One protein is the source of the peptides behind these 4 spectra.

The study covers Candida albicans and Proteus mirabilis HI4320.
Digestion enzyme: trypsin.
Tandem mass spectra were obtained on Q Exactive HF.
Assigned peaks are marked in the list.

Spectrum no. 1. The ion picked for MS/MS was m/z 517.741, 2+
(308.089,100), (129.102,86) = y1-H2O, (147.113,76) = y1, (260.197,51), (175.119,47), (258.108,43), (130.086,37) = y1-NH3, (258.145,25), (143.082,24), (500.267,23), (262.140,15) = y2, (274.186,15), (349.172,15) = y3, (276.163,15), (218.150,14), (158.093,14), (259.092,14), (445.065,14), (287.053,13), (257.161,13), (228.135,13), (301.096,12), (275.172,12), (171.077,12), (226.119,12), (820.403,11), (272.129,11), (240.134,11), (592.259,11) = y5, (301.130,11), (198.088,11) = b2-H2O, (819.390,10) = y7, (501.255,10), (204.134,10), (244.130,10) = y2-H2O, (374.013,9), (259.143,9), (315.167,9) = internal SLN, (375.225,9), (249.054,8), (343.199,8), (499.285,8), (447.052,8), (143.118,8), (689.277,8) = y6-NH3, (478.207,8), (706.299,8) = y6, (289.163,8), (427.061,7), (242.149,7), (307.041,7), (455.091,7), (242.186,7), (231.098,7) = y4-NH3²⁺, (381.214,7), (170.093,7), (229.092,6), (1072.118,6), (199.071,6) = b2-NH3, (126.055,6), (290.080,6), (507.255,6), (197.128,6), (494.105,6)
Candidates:
- QSLNNESDK: 99%

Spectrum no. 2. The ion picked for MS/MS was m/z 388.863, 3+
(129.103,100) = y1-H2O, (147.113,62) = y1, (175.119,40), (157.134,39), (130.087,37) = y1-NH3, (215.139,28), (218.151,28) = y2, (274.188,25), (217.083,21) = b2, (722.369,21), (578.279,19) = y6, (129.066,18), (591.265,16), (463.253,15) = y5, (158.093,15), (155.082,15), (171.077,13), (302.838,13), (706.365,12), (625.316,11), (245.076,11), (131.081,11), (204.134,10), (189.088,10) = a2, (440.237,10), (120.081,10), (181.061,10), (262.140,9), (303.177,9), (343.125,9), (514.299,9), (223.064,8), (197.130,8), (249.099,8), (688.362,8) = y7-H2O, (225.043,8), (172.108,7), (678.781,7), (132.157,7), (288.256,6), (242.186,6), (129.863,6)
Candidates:
- TDELKDSASAK: 99%

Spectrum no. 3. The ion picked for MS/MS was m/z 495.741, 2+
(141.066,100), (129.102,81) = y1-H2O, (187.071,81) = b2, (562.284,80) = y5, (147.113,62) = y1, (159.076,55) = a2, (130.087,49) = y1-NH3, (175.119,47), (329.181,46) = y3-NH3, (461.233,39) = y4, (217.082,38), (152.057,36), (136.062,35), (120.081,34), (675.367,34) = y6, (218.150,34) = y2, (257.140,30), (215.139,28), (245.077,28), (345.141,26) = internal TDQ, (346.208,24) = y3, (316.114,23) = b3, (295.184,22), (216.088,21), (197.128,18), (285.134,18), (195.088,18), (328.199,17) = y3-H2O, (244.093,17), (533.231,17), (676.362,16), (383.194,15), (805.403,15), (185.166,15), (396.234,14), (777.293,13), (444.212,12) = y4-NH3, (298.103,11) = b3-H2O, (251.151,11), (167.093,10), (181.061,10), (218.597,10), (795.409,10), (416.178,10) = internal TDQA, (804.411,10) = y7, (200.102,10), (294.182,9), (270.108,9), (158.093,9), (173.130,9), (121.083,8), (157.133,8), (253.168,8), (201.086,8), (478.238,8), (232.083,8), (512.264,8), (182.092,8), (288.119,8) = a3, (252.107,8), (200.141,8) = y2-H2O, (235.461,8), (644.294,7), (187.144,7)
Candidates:
- ADELTDQAK: 99%

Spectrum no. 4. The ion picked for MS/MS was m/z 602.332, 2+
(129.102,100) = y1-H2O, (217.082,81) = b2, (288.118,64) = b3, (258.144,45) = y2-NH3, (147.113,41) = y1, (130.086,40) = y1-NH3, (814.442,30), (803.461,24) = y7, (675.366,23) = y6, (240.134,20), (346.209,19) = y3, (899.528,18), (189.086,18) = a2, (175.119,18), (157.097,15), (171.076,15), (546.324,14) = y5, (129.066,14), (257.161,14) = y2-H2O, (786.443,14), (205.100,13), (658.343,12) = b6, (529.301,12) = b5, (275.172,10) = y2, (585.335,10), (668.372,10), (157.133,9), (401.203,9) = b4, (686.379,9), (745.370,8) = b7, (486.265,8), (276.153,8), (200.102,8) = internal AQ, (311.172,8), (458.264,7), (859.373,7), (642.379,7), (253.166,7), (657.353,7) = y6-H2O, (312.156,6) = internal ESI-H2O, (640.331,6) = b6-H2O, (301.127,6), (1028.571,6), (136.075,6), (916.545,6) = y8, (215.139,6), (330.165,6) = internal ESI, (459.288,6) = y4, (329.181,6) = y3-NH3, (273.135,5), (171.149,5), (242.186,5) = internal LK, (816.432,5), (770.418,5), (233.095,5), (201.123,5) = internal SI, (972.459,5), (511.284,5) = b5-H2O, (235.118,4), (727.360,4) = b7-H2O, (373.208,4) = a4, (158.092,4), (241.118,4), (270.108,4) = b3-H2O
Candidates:
- TDALKESIAQK: 99%

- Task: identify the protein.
  Lipoprotein (PMI0250, B4EUI6, Proteus mirabilis).

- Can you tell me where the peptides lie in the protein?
  TDALKESIAQK (111-121), TDELKDSASAK (122-132), QSLNNESDK (138-146), ADELTDQAK (202-210).

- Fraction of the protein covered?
  Sequence coverage: 40/221 residues, 18%.